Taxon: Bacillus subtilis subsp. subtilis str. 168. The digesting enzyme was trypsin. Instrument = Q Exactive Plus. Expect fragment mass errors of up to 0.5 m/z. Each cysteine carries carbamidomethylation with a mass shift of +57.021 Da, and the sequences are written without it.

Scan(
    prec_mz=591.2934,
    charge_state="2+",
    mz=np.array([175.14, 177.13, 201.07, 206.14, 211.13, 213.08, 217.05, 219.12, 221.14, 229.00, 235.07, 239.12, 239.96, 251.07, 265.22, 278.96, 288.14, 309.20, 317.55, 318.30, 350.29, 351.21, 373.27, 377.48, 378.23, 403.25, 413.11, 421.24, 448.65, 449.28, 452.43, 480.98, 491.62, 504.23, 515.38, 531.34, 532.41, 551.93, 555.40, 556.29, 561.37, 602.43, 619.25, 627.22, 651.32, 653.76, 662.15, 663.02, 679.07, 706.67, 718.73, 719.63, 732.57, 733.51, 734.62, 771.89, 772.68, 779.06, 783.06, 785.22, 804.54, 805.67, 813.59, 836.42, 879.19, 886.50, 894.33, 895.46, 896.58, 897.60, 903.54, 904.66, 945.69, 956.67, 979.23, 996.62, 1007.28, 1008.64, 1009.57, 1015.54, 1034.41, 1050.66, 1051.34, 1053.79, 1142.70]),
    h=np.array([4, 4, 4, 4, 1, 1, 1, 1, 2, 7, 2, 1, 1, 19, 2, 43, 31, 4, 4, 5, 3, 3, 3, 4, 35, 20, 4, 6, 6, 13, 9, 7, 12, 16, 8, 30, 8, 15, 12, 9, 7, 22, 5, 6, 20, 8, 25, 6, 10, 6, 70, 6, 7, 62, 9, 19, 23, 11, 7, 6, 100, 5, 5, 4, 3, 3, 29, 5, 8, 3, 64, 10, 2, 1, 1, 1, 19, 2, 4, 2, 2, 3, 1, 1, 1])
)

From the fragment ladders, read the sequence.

The neutral mass calculated from the precursor m/z 591.2934 and charge 2+ is 1180.572 Da.

The y series goes from the C-terminus, and its starting value is water plus a proton (19.018):
y1 175.14: +156.12 = R
y2 288.14: +113.00 = L/I
y3 403.25: +115.11 = D
y4 531.34: +128.09 = K/Q
y5 602.43: +71.09 = A
y6 733.51: +131.08 = M
y7 804.54: +71.03 = A
y8 903.54: +99.00 = V
y9 1050.66: +147.12 = F
MH+ - last y ion: 130.92 = M

b ions: N-terminus first, starting mass one proton (1.007):
b2 278.96: +277.95 = a gap that could be D + Y, or F + M, or M + M(+15.99)
b3 378.23: +99.27 = V
b4 449.28: +71.05 = A
b6 651.32: +202.04 = a gap that could be A + M, or D + S, or T + T
b8 894.33: +243.01 = a gap that could be D + K/Q, or E + N, or G + W, or R + S
b9 1007.28: +112.95 = L/I
Gap between the last b ion and the whole peptide (MH+, less water): 156.29 = R

Assigned peptide MFVAMAQDIR, theoretical mass 1180.573 Da. The steps do not tell L from I or K from Q, so the letters chosen there are not shown by the ladders.

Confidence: 99%
Matched peaks:
| m/z | ion |
|---|---|
| 175.14 | y1 |
| 288.14 | y2 |
| 403.25 | y3 |
| 531.34 | y4 |
| 602.43 | y5 |
| 733.51 | y6 |
| 804.54 | y7 |
| 903.54 | y8 |
| 452.43 | y8++ |
| 1050.66 | y9 |
| 278.96 | b2 |
| 378.23 | b3 |
| 449.28 | b4 |
| 651.32 | b6 |
| 894.33 | b8 |
| 1007.28 | b9 |
| 886.50 | y8-NH3 |
| 251.07 | a2 |
| 350.29 | a3 |
| 421.24 | a4 |
| 532.41 | y4 M+1 |
| 734.62 | y6 M+1 |
| 805.67 | y7 M+1 |
| 895.46 | b8 M+1 |
| 904.66 | y8 M+1 |